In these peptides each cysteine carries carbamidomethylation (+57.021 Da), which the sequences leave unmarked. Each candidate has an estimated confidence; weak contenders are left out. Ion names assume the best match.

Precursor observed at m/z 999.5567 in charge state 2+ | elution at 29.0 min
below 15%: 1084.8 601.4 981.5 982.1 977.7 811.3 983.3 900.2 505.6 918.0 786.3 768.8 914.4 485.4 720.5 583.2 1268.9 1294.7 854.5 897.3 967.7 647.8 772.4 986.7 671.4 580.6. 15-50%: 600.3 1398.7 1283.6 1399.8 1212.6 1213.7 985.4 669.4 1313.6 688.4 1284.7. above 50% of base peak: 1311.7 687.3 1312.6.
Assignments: 687.3 y(6) | 786.3 y(7) | 914.4 y(8) | 985.4 y(9) | 1398.7 y(13) | 485.4 b(4) | 600.3 b(5) | 671.4 b(6) | 772.4 b(7) | 900.2 b(8) | 1212.6 b(11) | 1311.7 b(12) | 669.4 y(6)-H2O | 897.3 y(8)-NH3 | 583.2 b(5)-NH3 | 1294.7 b(12)-NH3 | 1283.6 a(12) | 601.4 b(5) M+1 | 688.4 y(6) M+1 | 1312.6 b(12) M+1 | 1399.8 y(13) M+1
Top candidate: RSQLDATQLAQVPTQTLK - near certain
Calculated mass: 1997.0906 Da
Precursor error: +4.1 ppm
Explained intensity: 75%
Bonds covered: 9 of 17
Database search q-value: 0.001
Organism: Trypanosoma brucei
Neutral mass: 1997.099 Da
Residues the ladder does not order: R1-L4, P13-K18

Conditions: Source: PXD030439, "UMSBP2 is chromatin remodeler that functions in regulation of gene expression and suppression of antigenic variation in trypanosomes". Species sampled: Trypanosoma brucei. The sample: material: cell lysate; treatment: affinity pull-down with TbUMSBP2 bait; extract: high-salt eluate, SDS-PAGE gel band, tryptic digest. Protease: trypsin. Precursors were fragmented using CID; instrument: LTQ Orbitrap. Fragments were measured at unit resolution, so match them within 0.5 m/z.